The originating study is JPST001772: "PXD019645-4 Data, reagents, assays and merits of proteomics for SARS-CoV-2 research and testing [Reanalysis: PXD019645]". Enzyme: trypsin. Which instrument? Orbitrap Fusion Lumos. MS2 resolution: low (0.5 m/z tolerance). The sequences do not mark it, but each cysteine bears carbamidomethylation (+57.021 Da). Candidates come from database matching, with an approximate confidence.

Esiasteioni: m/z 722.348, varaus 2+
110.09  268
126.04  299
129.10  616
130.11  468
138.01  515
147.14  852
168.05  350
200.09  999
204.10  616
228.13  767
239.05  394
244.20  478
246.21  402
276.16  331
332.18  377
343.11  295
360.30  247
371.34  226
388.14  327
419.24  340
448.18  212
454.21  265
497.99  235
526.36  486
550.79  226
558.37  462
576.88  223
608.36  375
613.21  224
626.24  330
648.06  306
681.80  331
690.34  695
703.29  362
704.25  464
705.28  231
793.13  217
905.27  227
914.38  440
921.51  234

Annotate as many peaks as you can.
* 147.14 = y(1)
* 246.21 = y(2)
* 360.30 = y(3)
* 703.29 = y(6)
* 558.37 = y(9)²⁺
* 228.13 = b(2)
* 613.21 = b(5)
* 371.34 = b(6)²⁺
* 129.10 = y(1)-H2O
* 448.18 = b(4)-H2O
* 200.09 = a(2)
* 343.11 = y(3)-NH3 or y(6)-H2O²⁺
* 110.09 = immonium H

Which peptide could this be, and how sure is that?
{"NLTHM[Oxidation]QDEVNVK": "confident, 99%"}

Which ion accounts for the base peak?
That peak, m/z 200.09, is a(2): the first 2 residues (NL), charge 1+, minus CO.

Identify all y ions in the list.
y1, y2, y3, y6 and y9.

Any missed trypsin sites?
Missed cleavages: none.

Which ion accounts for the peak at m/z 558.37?
The peak at m/z 558.37 is assigned to y(9)²⁺, which represents the last 9 residues (HMQDEVNVK), charge 2+.